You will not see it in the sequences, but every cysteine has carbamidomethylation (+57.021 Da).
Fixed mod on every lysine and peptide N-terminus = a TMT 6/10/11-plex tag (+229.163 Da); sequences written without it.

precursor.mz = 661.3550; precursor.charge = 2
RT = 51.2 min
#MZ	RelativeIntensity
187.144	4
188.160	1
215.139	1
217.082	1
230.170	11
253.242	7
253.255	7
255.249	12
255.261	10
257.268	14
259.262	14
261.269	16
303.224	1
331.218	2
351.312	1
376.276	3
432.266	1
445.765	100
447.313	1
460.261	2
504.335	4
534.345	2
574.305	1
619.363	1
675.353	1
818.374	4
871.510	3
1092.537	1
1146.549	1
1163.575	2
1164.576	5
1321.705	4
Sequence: TENEDQK - fairly confident
Elemental formula: C49[13C]8H94N12[15N]2O21
Calculated mass: 1320.6927 Da
Mass error: +2.1 ppm
Source protein: Chaperonin GroEL (MGAL_10B065034, A0A8B6GSX9)
Protein positions: 429-435
Protein's organism: Mytilus galloprovincialis
Specificity: one end was not made by the enzyme
Stretches of unproven order: none
Assigned peaks: 230.170 = tag ion | 303.224 = a1 | 331.218 = b1 | 376.276 = y1 | 432.266 = a2 | 460.261 = b2 | 504.335 = y2 | 574.305 = b3 | 619.363 = y3 | 818.374 = b5 | 1321.705 = precursor

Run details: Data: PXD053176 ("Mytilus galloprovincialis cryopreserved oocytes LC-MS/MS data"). The sample was sourced from Mytilus galloprovincialis. Sample conditions: material: oocytes; multiplexed conditions: seawater control, DMSO 1.5 M, ethylene glycol 1.5 M, each cryoprotectant with flash freezing or monitored slow freezing; fraction: 1. Enzyme used for proteolysis: trypsin. Spectra were acquired on LTQ Orbitrap Elite.